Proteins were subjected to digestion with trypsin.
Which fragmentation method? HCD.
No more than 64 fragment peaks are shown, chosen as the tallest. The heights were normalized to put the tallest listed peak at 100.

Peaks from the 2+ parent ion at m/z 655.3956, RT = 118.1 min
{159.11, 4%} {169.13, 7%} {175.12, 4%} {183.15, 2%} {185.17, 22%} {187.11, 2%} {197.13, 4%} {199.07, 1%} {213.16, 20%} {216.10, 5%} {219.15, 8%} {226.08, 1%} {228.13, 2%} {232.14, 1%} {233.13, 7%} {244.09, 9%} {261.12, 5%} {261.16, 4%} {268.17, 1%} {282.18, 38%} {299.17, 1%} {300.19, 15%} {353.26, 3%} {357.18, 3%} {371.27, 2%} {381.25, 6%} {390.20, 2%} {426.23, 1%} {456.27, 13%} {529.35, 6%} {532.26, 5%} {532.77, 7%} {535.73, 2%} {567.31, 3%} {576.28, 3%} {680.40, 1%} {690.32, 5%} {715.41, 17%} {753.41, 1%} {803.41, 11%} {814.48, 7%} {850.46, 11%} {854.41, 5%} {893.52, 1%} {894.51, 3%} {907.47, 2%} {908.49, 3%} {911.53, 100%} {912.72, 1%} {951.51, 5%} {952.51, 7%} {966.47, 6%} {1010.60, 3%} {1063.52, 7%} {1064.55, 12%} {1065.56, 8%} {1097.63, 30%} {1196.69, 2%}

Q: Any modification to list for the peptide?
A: No.

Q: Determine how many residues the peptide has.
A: 13 amino acid residues.

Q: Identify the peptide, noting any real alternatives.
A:
#1 IVSVPVGEALLGR 99%

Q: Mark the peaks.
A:
* 175.12 = y1
* 232.14 = y2
* 529.35 = y5
* 715.41 = y7
* 814.48 = y8
* 911.53 = y9
* 456.27 = y9²⁺
* 1010.60 = y10
* 1097.63 = y11
* 213.16 = b2
* 300.19 = b3
* 893.52 = y9-H2O
* 894.51 = y9-NH3
* 282.18 = b3-H2O
* 381.25 = b4-H2O
* 185.17 = a2
* 159.11 = internal VS-CO
* 169.13 = internal VP-CO
* 187.11 = internal VS
* 197.13 = internal VP
* 357.18 = internal VGEA
* 567.31 = internal PVGEAL

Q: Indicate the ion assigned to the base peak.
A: m/z 911.53 is y9: the last 9 residues (PVGEALLGR), charge 1+.

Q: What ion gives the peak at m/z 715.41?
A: m/z 715.41 is identified as y7, representing the last 7 residues (GEALLGR), charge 1+.

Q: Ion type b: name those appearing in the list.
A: b2 and b3.